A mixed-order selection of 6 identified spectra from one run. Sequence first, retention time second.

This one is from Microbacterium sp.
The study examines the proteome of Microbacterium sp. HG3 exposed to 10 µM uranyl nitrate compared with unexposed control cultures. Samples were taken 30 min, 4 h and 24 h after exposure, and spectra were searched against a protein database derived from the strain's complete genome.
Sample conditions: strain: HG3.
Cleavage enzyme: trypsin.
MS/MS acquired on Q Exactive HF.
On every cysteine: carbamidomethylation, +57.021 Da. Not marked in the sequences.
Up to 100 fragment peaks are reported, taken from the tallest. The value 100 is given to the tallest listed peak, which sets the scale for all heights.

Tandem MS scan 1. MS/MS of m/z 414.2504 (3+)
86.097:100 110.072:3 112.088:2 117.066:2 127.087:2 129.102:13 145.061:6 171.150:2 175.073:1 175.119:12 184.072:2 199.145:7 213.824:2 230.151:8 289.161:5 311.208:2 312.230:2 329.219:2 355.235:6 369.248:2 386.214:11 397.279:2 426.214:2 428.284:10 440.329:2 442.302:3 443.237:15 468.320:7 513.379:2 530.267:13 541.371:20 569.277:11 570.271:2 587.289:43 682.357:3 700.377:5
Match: TKVVIIGSGPNR
Est. probability: 99%
Identified fragments: 175.119 y1, 289.161 y2, 386.214 y3, 443.237 y4, 530.267 y5, 587.289 y6, 700.377 y7, 230.151 b2, 329.219 b3, 428.284 b4, 541.371 b5, 426.214 y4-NH3, 569.277 y6-H2O, 570.271 y6-NH3, 682.357 y7-H2O, 311.208 b3-H2O, 513.379 a5, 117.066 internal GS-CO, 145.061 internal GS, 171.150 internal VV-CO, 199.145 internal VV, 312.230 internal VVI, 86.097 imm L/I, 112.088 imm R-NH3
Eluted at 20.2 min

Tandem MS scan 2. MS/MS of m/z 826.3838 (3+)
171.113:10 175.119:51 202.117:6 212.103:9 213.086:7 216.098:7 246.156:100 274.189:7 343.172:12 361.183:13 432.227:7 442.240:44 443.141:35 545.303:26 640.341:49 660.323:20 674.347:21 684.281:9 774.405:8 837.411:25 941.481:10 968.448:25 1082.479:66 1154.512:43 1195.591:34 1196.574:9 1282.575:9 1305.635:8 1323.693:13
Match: RGEVPTPDDDLQADMYELADAR
Est. probability: 99%
Identified fragments: 175.119 y1, 246.156 y2, 361.183 y3, 545.303 y5, 674.347 y6, 837.411 y7, 968.448 y8, 1154.512 y10, 1282.575 y11, 343.172 b3, 442.240 b4, 640.341 b6, 1082.479 b10, 213.086 internal PD, 443.141 internal PDDD, 684.281 internal PDDDLQ
Eluted at 82.5 min

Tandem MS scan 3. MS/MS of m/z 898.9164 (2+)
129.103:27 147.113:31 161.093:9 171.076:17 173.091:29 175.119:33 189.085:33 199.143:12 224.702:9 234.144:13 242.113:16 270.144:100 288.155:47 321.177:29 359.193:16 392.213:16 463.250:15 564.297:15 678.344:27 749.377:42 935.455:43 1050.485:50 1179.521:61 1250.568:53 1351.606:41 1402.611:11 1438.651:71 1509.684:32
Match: TSVASTAEDWANTAASSK
Est. probability: 99%
Identified fragments: 147.113 y1, 234.144 y2, 321.177 y3, 392.213 y4, 463.250 y5, 564.297 y6, 678.344 y7, 749.377 y8, 935.455 y9, 1050.485 y10, 1179.521 y11, 1250.568 y12, 1351.606 y13, 1438.651 y14, 1509.684 y15, 189.085 b2, 288.155 b3, 359.193 b4, 129.103 y1-H2O, 171.076 b2-H2O, 270.144 b3-H2O, 161.093 a2, 173.091 internal TA
Eluted at 61.9 min

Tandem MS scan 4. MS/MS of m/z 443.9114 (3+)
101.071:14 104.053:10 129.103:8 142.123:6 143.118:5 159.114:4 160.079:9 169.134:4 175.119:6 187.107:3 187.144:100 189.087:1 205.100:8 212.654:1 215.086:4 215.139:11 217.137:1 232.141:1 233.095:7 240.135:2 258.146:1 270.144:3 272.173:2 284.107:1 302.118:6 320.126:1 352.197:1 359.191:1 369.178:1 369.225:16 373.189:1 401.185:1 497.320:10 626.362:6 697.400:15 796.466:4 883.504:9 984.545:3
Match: TIMTSVAEKPPR
Est. probability: 99%
Identified fragments: 175.119 y1, 272.173 y2, 369.225 y3, 497.320 y4, 626.362 y5, 697.400 y6, 796.466 y7, 883.504 y8, 984.545 y9, 215.139 b2, 352.197 y3-NH3, 187.144 a2, 159.114 internal SV-CO, 187.107 internal SV, 189.087 internal TS, 205.100 internal MT-CO, 215.086 internal MT-H2O, 233.095 internal MT, 240.135 internal EK-H2O, 258.146 internal EK, 302.118 internal MTS-H2O, 320.126 internal MTS, 359.191 internal TSVA, 104.053 imm M
Eluted at 22.8 min

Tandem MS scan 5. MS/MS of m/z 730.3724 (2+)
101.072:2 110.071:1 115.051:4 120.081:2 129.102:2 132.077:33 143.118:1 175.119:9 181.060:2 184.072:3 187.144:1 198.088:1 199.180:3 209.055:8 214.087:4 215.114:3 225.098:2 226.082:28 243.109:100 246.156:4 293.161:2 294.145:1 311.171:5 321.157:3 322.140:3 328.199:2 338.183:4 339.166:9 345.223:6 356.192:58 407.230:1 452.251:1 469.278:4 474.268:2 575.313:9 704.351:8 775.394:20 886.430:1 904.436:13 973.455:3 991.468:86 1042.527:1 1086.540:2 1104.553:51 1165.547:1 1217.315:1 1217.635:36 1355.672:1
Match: NQLISEAETEVAR
Est. probability: 99%
Identified fragments: 175.119 y1, 246.156 y2, 345.223 y3, 474.268 y4, 575.313 y5, 704.351 y6, 775.394 y7, 904.436 y8, 991.468 y9, 1104.553 y10, 1217.635 y11, 243.109 b2, 356.192 b3, 469.278 b4, 886.430 y8-H2O, 973.455 y9-H2O, 1086.540 y10-H2O, 225.098 b2-H2O, 226.082 b2-NH3, 338.183 b3-H2O, 339.166 b3-NH3, 452.251 b4-NH3, 215.114 a2, 328.199 a3, 101.072 imm Q
Eluted at 56.9 min

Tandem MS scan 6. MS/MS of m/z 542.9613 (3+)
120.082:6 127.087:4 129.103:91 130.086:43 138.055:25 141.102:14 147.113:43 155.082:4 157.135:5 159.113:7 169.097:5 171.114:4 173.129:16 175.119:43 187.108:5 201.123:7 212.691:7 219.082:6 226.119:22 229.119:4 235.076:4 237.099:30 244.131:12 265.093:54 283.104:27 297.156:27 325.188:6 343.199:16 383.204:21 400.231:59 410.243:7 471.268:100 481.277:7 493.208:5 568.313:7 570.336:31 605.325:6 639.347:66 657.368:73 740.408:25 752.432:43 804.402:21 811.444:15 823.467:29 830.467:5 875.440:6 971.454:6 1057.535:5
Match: KDVPAGALAM[+15.9949]SVAPQR
Est. probability: 99%
Identified fragments: 175.119 y1, 400.231 y3, 471.268 y4, 570.336 y5, 657.368 y6, 804.402 y7, 875.440 y8, 244.131 b2, 343.199 b3, 568.313 b6, 639.347 b7, 752.432 b8, 823.467 b9, 1057.535 b11, 383.204 y3-NH3, 740.408 y7-CH4SO, 811.444 y8-CH4SO, 226.119 b2-H2O, 325.188 b3-H2O, 605.325 b13-H2O++, 141.102 internal PA-CO, 159.113 internal SV-CO, 169.097 internal PA, 171.114 internal VA, 187.108 internal SV, 219.082 internal AM[+15.9949], 235.076 internal M[+15.9949]S, 297.156 internal APQ, 410.243 internal PAGAL, 481.277 internal PAGALA
Eluted at 31.1 min